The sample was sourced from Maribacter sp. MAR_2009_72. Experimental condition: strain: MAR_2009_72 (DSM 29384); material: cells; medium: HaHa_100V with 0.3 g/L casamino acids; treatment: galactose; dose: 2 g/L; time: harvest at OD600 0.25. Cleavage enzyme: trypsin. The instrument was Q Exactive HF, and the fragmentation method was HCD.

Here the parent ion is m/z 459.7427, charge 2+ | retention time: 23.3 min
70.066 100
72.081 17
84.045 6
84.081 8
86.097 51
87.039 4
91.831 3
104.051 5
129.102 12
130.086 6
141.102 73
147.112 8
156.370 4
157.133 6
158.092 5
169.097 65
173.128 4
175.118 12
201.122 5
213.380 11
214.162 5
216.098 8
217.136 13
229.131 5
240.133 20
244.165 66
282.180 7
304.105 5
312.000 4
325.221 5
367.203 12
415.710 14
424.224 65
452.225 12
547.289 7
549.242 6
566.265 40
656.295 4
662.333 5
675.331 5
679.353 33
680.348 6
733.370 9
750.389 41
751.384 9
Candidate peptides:
1) APALNYRN, probability 99%
Modifications: none; Formula: C40H63N13O12; Calculated mass: 917.4719 Da; Precursor error: -1.2 ppm; Matched intensity: 65%; Backbone bonds with an ion: 5 of 7; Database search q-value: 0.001; Precursor neutral mass: 917.471 Da; Residues whose order the peaks leave open: Y6-N8
Peaks accounted for: 452.225: y3+ | 566.265: y4+ | 679.353: y5+ | 750.389: y6+ | 424.224: y7++ | 169.097: b2+ | 240.133: b3+ | 549.242: y4-NH3+ | 415.710: y7-NH3++ | 141.102: a2+ | 282.180: internal PAL | 70.066: immonium P | 86.097: immonium L/I